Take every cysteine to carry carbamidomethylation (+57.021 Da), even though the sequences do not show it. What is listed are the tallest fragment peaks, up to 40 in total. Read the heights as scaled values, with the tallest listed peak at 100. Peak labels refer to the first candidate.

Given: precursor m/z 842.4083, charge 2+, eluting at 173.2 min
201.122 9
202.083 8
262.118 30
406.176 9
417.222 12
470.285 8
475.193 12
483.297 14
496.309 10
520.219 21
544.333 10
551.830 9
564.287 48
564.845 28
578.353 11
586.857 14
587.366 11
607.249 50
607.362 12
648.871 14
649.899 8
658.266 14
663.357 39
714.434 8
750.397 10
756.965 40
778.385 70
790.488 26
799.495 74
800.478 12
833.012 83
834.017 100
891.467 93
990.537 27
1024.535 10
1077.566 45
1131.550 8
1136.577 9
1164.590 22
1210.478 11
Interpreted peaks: y3 at 417.222; y4 at 564.287; y5 at 663.357; y6 at 778.385; y7 at 891.467; y8 at 990.537; y9 at 1077.566; y10 at 1164.590; b3 at 406.176; b4 at 520.219; b5 at 607.249; int(NS) at 202.083; int(FN) at 262.118
Possible peptides:
- [-17.0265]-QFFNSSVIDVFNQR (confident, 99%)
Modifications: cyclisation to pyroglutamate on the N-terminus
Chemical formula: C77H110N20O23
Calculated mass: 1682.8053 Da
Error: -1.9 ppm
Matched intensity: 45%
Cleavages seen: 9 of 13

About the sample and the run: Material from Homo sapiens was analysed. Sample conditions: run type: fraction series; material: cell lysate tryptic digest; method: 2D SCX-RP UHPLC-MS/MS, long gradients; fraction: SCX 5 mM salt step. Proteolysis was carried out with trypsin. Dissociation method: HCD.